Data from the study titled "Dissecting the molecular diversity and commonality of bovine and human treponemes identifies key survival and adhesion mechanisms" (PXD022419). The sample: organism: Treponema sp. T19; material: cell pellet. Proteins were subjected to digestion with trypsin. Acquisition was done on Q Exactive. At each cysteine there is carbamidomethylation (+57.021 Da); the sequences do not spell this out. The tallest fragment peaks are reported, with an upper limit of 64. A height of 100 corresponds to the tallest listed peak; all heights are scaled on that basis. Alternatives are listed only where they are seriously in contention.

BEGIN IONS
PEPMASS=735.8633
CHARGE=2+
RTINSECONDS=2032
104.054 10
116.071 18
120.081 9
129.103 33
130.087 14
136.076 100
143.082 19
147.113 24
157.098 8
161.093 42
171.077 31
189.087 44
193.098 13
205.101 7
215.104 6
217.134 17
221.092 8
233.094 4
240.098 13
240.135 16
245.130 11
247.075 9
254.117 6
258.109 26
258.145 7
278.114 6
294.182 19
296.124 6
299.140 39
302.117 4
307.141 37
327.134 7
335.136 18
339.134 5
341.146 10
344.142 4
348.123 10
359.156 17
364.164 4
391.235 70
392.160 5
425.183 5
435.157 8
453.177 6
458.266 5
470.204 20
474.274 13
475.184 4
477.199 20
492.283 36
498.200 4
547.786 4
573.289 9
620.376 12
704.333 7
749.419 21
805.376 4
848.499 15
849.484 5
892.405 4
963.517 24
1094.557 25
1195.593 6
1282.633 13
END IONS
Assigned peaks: 147.113 = y(1) +K, 294.182 = y(2) +F, 391.235 = y(3) +P, 492.283 = y(4) +T, 620.376 = y(5) +K, 749.419 = y(6) +E, 963.517 = y(8) +DV, 1094.557 = y(9) +M, 547.786 = y(9)^2, 1282.633 = y(11) +ST, 189.087 = b(2) +TS, 129.103 = y(1)-18, 130.087 = y(1)-17, 474.274 = y(4)-18, 171.077 = b(2)-18, 258.109 = b(3)-18, 359.156 = b(4)-18, 161.093 = a(2), 205.101 = int(TM-28), 215.104 = int(DV), 217.134 = int(PF-28), 233.094 = int(TM), 240.135 = int(EK-18), 245.130 = int(PF), 247.075 = int(MD), 258.145 = int(EK), 348.123 = int(TMD), 435.157 = int(STMD), 475.184 = int(MDVE), 104.054 = M immonium, 120.081 = F immonium
Proposed sequence: TSSTMDVEKTPFK
Confidence in the match: secure, 99%
Elemental formula: C63H103N15O23S
Theoretical neutral mass: 1469.7072 Da
Matched intensity: 57%
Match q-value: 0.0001
Protein: Electron transfer flavoprotein subunit alpha (HMPREF9195_00090, A0AA87NNY1)
Measured neutral mass: 1469.712 Da
Residues whose order the peaks leave open: T1-S2, S3-T4, D6-V7